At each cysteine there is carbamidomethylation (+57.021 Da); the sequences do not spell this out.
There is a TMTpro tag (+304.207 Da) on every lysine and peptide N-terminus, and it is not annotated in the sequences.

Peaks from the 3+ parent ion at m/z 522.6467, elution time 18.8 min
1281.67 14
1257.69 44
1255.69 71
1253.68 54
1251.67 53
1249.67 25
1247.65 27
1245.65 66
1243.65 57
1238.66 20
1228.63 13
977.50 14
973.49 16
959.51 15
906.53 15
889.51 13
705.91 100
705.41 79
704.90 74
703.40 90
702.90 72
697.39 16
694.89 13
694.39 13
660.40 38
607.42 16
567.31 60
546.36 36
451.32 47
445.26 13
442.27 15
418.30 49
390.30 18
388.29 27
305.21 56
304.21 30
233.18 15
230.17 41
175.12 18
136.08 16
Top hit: LQNPSDRK (prob. 0.99)
Modifications: only the fixed ones
Molecular formula: C55[13C]14H118N16[15N]4O20
Calculated monoisotopic mass: 1564.9182 Da
Precursor mass error: +0.0 ppm
Intensity explained: 24%
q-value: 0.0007
Marked peaks: {"y2 2+": 304.21, "tag ion": 305.21, "a1": 390.30, "b1": 418.30, "y5-NH3 2+": 445.26, "y1": 451.32, "b2": 546.36, "y2": 607.42, "b3": 660.40, "y5-NH3": 889.51, "y5": 906.53, "b6": 959.51}

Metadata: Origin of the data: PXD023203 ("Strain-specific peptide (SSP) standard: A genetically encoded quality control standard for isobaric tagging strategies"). The specimen is from Mus musculus. Enzyme: trypsin. MS2 spectra: HCD, acquired on Orbitrap Eclipse.